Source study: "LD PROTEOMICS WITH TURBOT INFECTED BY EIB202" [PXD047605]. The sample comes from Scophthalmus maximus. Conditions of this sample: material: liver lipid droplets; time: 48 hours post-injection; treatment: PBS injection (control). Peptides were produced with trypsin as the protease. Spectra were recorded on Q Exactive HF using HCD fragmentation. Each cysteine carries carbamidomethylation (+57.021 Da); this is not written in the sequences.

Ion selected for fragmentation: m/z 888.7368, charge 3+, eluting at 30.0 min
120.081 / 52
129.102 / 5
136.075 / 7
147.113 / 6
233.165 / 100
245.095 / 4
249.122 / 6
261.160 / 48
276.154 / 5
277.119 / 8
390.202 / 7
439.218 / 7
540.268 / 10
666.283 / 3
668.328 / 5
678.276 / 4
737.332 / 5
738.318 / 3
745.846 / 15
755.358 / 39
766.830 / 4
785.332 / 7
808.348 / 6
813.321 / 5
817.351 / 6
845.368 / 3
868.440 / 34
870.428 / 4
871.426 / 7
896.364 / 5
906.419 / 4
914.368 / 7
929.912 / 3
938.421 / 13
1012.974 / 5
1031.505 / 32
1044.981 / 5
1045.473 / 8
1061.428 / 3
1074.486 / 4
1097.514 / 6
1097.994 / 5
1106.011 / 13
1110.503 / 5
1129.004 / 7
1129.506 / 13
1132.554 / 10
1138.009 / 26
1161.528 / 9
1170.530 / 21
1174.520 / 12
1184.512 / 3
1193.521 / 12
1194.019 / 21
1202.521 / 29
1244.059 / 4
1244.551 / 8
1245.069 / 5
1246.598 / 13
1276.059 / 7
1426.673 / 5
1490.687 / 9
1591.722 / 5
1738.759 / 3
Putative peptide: LFEGENVHM(+15.99)TPM(+15.99)NTYISQTYEK
Chance of being right: 0.99
PTMs: oxidation on M9 and oxidation on M12
Calculated monoisotopic mass: 2663.1884 Da
Precursor mass error: +0.1 ppm
Backbone bonds with an ion: 18 of 21
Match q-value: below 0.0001
Neutral mass: 2663.189 Da
Residues the ladder does not order: G4-E5, N6-V7, P11-M12
Peak identities: immonium F (120.08), y1-H2O (129.10), immonium Y (136.08), y1 (147.11), a2 (233.17), int PM(+15.99) (245.10), int FE-CO (249.12), b2 (261.16), y2 (276.15), int FE (277.12), b3 (390.20), y3 (439.22), y4 (540.27), y5 (668.33), y12++ (745.85), y6 (755.36), b13++ (766.83), b14-H2O++ (808.35), b14++ (817.35), y7 (868.44), y15-CH4SO++ (906.42), y15-NH3++ (929.91), y15++ (938.42), y17-CH4SO++ (1012.97), y8 (1031.51), y17++ (1044.98), y19-CH4SO++ (1106.01), y19-H2O++ (1129.00), y19-NH3++ (1129.51), y9 (1132.55), y19++ (1138.01), y20-CH4SO++ (1170.53), b10 (1174.52), y20-H2O++ (1193.52), y20-NH3++ (1194.02), y20++ (1202.52), y21-CH4SO++ (1244.06), y21-CH4SO++ isotope (1244.55), y10 (1246.60), y21++ (1276.06), y12 (1490.69), y13 (1591.72), y14 (1738.76)